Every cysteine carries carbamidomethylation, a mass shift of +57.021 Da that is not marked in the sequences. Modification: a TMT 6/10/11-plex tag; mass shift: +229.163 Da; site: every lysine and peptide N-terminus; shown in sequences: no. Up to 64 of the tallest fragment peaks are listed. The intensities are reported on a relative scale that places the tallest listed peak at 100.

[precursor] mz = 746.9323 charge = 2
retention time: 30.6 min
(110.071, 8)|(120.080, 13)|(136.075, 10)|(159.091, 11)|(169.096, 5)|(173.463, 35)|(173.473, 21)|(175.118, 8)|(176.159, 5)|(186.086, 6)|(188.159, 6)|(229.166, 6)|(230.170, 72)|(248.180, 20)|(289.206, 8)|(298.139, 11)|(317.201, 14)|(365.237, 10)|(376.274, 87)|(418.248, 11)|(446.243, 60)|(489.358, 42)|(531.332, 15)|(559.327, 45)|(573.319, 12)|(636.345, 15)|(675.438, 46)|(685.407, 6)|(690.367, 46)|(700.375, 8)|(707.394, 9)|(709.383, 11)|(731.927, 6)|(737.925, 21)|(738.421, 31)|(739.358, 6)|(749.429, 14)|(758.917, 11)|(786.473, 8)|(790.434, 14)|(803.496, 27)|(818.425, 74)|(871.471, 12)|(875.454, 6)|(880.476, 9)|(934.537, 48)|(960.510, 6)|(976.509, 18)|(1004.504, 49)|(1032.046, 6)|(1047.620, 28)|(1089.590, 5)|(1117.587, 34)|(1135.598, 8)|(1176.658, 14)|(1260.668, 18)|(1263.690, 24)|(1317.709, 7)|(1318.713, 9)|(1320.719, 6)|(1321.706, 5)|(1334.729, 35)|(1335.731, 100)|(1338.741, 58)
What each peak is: [(376.274, "y1 +K"), (489.358, "y2 +I"), (675.438, "y3 +W"), (803.496, "y4 +Q"), (934.537, "y5 +M"), (1047.620, "y6 +I"), (1176.658, "y7 +E"), (317.201, "b1 +S"), (446.243, "b2 +E"), (559.327, "b3 +I"), (690.367, "b4 +M"), (818.425, "b5 +Q"), (1004.504, "b6 +W"), (1117.587, "b7 +I"), (786.473, "y4-NH3"), (289.206, "a1"), (418.248, "a2"), (531.332, "a3"), (790.434, "a5"), (976.509, "a6"), (1089.590, "a7"), (737.925, "p-H2O++"), (738.421, "p-NH3++"), (159.091, "immonium W"), (230.170, "intact tag")]
Suggested sequence: SEIMQWIK
Certainty: 99%
Not ruled out: none close
PTMs: only the fixed ones
Precursor error: -1.7 ppm
Protein: Putative GTP-binding protein (CTHT_0052700, G0SDR3)
Protein positions: 142-149
Organism: Chaetomium thermophilum
Measured neutral mass: 1491.850 Da

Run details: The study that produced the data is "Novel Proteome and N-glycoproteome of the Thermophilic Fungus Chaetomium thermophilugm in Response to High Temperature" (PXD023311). Organism of origin: Thermochaetoides thermophila. enzyme=trypsin. Acquired on Q Exactive Plus with HCD.